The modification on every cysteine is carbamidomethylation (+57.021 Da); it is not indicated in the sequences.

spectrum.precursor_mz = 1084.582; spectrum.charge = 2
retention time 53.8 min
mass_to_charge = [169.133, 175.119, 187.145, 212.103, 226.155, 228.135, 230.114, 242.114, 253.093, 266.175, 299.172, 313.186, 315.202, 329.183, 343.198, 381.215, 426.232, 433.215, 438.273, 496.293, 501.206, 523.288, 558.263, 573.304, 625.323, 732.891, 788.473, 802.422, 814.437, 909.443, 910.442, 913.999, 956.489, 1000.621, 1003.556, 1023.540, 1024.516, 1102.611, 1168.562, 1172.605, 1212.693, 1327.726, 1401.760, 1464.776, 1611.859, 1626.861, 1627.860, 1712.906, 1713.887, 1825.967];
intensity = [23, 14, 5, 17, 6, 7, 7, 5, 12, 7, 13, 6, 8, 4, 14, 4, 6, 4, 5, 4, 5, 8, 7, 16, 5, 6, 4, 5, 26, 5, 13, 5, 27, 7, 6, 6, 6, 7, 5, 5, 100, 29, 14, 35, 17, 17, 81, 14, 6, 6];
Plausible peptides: {"GTAILTFHDPDIVTATVQLR": "90%"}
PTMs: none | Chemical formula: C97H158N26O30 | Monoisotopic mass: 2167.1637 Da | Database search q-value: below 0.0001 | Organism: Myxococcus xanthus | Order taken from the database: G1-A3, P10-D11, I12-V13, T14-L19
Assigned peaks: y1 (175.119); b3-H2O (212.103); int(VQ) (228.135); b3 (230.114); int(HD) (253.093); a4 (315.202); int(TVQ) (329.183); b4 (343.198); b5-H2O (438.273); int(TFHD) (501.206); y13++ (732.891); y7 (788.473); b9 (956.489); y9 (1000.621); b11 (1168.562); y11 (1212.693); y12 (1327.726); y13 (1464.776); y14 (1611.859); y15 (1712.906); y16 (1825.967)

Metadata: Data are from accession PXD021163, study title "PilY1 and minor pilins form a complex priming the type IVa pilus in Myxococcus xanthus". Organism of origin: Myxococcus xanthus DK 1622. Sample conditions: strain: DK1622 derivative. Protein cleavage by trypsin. Mass spectrometer: Q Exactive.